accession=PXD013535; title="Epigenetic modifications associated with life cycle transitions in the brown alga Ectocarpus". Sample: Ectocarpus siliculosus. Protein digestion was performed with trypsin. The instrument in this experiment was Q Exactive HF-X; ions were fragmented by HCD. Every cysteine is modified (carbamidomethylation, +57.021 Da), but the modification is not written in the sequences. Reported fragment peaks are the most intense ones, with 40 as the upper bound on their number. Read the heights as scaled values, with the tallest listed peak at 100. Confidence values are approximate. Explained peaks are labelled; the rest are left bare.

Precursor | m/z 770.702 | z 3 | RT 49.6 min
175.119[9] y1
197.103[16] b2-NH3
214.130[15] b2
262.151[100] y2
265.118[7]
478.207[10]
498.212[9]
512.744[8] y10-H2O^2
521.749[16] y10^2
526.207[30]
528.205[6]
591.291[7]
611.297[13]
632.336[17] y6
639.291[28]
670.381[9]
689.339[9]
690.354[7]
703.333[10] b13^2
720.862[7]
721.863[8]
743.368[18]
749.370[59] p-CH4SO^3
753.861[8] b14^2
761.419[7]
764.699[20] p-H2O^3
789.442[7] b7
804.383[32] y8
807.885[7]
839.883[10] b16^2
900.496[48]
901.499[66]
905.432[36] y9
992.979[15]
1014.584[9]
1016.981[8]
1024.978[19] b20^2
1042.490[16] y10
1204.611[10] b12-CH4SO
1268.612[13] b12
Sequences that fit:
1. GRPLFAFSSM(ox)SAHTGDLAADSR (prob. 90%)
Modified residues: oxidation on M10 | Elemental formula: C98H152N30O33S | Monoisotopic mass: 2309.0859 Da | Matched intensity: 56% | Bond coverage: 8 of 21 | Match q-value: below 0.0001 | Neutral mass: 2309.084 Da | Stretches of unproven order: G1-R2, P3-F7, S8-A12, G15-D16, L17-D20
Further peaks fit a co-eluting peptide: VCEHIPIVLCGNK [z=2] - 478.207 -> y4 | 526.207 -> b4 | 591.291 -> y5 | 639.291 -> b5 | 900.496 -> y8